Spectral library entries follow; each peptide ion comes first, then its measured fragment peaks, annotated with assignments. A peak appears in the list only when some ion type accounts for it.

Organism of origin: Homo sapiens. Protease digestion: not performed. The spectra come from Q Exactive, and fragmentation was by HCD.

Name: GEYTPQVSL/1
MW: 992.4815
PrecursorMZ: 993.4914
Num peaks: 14
70.066 178 immonium P
72.081 105 immonium V
86.097 279 immonium L/I
132.102 78 y1+
136.076 122 immonium Y
350.134 81 b3+
451.183 122 b4+
526.290 87 y5-NH3+
543.314 999 y5+
644.368 93 y6+
658.286 113 b6-H2O+
757.349 109 b7-H2O+
775.362 147 b7+
862.394 76 b8+
Chance of being right: 99%

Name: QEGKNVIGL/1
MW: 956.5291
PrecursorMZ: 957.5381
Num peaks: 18
72.082 111 immonium V
84.081 211 immonium K-NH3
86.097 183 immonium L/I
132.102 61 y1+
258.109 65 b2+
425.214 89 b4-H2O+
426.200 56 b4-NH3+
540.242 178 b5-NH3+
638.329 129 b6-H2O+
639.310 412 b6-NH3+
656.337 326 b6+
700.437 62 y7+
751.412 153 b7-H2O+
752.396 372 b7-NH3+
769.421 343 b7+
826.438 167 b8+
939.528 503 prec-H2O+
940.513 999 prec-NH3+
Chance of being right: 95%

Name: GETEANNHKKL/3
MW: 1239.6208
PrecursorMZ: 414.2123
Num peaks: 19
86.097 443 immonium L/I
102.055 402 immonium E
110.071 103 immonium H
132.102 127 y1+
159.077 999 a2+
187.071 678 b2+
260.197 212 y2+
302.135 55 int(TEA)
388.292 66 y3+
404.229 66 y7-NH3++
468.257 247 y8-H2O++
477.263 253 y8++
518.784 93 y9-H2O++
519.277 199 y9-NH3++
525.351 59 y4+
527.787 861 y9++
546.762 54 b10-NH3++
753.437 55 y6+
824.475 192 y7+
Chance of being right: 90%

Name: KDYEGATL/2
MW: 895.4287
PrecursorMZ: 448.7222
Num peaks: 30
74.061 348 immonium T
84.045 82 immonium E-H2O
84.081 443 immonium K-NH3
86.097 999 immonium L/I
101.108 27 a1+
102.055 98 immonium E
132.102 694 y1+
136.076 169 immonium Y
155.081 27 int(AT-H2O)
159.077 56 int(EG-CO)
173.092 67 int(AT)
187.071 55 int(EG)
215.139 100 y2-H2O+
226.119 21 b2-H2O+
233.150 284 y2+
244.129 64 b2+
265.118 25 int(YE-CO)
286.177 33 y3-H2O+
293.113 28 int(YE)
343.198 56 y4-H2O+
407.190 21 b3+
439.714 107 prec-H2O++
536.227 31 b4+
593.260 85 b5+
636.298 37 a6+
646.280 54 b6-H2O+
664.293 202 b6+
747.330 113 b7-H2O+
750.327 26 y7-H2O+
765.339 101 b7+
Chance of being right: 95%

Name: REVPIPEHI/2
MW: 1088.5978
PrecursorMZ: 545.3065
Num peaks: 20
84.045 113 immonium E-H2O
86.097 634 immonium L/I
102.055 169 immonium E
110.072 999 immonium H
132.102 145 y1+
169.134 83 int(VP-CO)
197.129 118 int(VP)
227.103 115 int(PE)
251.151 89 y2-H2O+
269.161 642 y2+
346.152 65 int(PEH-H2O)
364.161 117 int(PEH)
385.217 93 b3+
479.759 426 b8++
495.257 390 y4+
536.297 146 prec-H2O++
567.362 227 a5+
595.357 786 b5+
793.459 200 a7+
821.451 926 b7+
Chance of being right: 99%